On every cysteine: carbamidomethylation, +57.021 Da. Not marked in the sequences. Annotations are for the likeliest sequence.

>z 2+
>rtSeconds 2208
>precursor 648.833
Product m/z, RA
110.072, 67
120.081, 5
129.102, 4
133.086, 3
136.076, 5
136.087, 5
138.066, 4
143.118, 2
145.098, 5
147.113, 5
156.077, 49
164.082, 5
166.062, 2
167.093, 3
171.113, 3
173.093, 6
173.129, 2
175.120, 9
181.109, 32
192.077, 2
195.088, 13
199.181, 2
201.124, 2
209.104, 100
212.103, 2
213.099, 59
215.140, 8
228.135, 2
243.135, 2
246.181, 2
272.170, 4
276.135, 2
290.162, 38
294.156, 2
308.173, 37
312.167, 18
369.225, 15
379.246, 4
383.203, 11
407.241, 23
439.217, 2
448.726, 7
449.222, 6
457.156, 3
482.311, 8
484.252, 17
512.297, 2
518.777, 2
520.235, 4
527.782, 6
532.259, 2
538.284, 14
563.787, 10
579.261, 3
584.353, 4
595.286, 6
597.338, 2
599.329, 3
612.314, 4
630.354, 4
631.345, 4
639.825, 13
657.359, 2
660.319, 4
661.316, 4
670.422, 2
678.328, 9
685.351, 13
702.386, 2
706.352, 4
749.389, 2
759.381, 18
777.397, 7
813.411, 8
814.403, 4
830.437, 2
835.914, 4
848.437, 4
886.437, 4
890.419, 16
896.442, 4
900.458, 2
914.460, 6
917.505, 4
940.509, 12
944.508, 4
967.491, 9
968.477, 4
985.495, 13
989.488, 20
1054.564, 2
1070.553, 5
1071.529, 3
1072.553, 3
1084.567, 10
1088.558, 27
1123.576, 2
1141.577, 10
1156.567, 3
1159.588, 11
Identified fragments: {"110.072": "imm(H)", "120.081": "imm(F)", "138.066": "y(1)-H2O", "143.118": "AV-CO internal", "145.098": "TA-CO internal", "156.077": "y(1)", "171.113": "AV internal", "173.093": "TA internal", "181.109": "a(2)", "195.088": "y(2)-H2O", "209.104": "b(2)", "213.099": "y(2)", "228.135": "AVG internal", "276.135": "FQ internal", "290.162": "b(3)-H2O", "294.156": "y(3)-H2O", "308.173": "b(3)", "312.167": "y(3)", "379.246": "a(4)", "383.203": "y(4)", "407.241": "b(4)", "448.726": "b(8)-H2O^2", "449.222": "b(8)-NH3^2", "484.252": "y(5)", "538.284": "b(5)", "595.286": "y(6)-NH3", "612.314": "y(6)", "639.825": "precursor-H2O^2", "657.359": "a(6)", "685.351": "b(6)", "759.381": "y(7)", "813.411": "b(7)", "890.419": "y(8)", "896.442": "b(8)-H2O", "914.460": "b(8)", "967.491": "b(9)-H2O", "968.477": "b(9)-NH3", "985.495": "b(9)", "989.488": "y(9)", "1070.553": "y(10)-H2O", "1071.529": "y(10)-NH3", "1084.567": "b(10)", "1088.558": "y(10)", "1123.576": "b(11)-H2O", "1141.577": "b(11)", "1159.588": "y(11)"}
Likeliest peptide: HAVVMFQTAVGH
How sure: firm, 99%
PTMs: none; Formula: C58H89N17O15S; Share of listed intensity explained: 77%; Neutral mass: 1295.651 Da; Stretches of unproven order: none

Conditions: Species of origin: Homo sapiens. Fragmentation used: HCD.